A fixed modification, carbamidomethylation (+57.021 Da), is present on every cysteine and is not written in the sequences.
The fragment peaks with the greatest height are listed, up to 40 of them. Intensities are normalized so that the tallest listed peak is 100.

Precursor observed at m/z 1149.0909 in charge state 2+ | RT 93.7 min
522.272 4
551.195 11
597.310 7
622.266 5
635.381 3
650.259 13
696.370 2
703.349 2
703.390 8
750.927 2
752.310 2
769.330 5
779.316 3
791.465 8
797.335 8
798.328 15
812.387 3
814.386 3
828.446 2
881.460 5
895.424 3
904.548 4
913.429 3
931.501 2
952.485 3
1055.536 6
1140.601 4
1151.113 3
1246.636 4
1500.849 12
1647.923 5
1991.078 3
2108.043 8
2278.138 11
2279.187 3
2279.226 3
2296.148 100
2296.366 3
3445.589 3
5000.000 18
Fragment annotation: 635.381 is y5, 791.465 is y7, 904.548 is y8, 1500.849 is y15, 750.927 is y15^2, 1647.923 is y16, 931.501 is y18^2, 551.195 is b4, 650.259 is b5, 797.335 is b6, 779.316 is b6-18, 622.266 is a5
Matches:
1) FCQDVFPAGQAATIGVDFLIK (90%)
Chemical formula: C106H161N25O30S
Monoisotopic mass: 2296.1562 Da
Intensity explained: 24%
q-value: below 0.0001

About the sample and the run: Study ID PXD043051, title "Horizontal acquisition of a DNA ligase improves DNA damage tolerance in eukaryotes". The sample was sourced from Adineta vaga. Experimental condition: material: whole animal soluble protein extract. Protease: trypsin. MS instrument: timsTOF Pro.